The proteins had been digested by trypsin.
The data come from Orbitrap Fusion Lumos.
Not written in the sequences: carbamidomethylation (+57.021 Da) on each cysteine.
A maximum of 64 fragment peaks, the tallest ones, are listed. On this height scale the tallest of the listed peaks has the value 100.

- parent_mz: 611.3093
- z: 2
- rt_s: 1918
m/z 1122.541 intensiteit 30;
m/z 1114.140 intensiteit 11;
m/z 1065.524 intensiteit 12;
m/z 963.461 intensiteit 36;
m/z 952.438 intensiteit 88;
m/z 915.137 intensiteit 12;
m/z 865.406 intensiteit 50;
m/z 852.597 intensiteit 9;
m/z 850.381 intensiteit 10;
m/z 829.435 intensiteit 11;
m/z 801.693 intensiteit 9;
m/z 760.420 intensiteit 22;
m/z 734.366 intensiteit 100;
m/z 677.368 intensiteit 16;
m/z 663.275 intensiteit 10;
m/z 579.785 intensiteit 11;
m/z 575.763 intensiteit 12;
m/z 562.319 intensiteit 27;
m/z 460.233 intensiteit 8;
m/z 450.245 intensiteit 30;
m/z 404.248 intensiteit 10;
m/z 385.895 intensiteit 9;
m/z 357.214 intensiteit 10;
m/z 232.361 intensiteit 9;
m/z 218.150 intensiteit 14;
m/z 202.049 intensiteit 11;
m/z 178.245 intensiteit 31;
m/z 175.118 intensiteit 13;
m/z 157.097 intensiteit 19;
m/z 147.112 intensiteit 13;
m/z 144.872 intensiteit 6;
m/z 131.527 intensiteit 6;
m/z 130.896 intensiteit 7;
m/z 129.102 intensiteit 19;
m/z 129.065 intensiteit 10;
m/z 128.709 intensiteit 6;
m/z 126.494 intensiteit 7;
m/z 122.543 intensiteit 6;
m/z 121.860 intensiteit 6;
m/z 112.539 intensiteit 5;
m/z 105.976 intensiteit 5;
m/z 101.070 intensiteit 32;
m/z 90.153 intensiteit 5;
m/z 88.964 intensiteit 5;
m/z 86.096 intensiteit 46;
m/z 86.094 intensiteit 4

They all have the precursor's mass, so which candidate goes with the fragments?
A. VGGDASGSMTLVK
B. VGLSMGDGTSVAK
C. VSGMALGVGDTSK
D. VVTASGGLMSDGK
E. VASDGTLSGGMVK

Answer: B
The b and y ion matches total 4 for A, 11 for B, 2 for C, 2 for D and 2 for E.

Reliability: 0.99
Peak assignments:
mz,ion
147.112,y1
218.150,y2
404.248,y4
562.319,y6
734.366,y8
865.406,y9
952.438,y10
1065.524,y11
1122.541,y12
157.097,b2
357.214,b4
129.102,a2
86.096,immonium L/I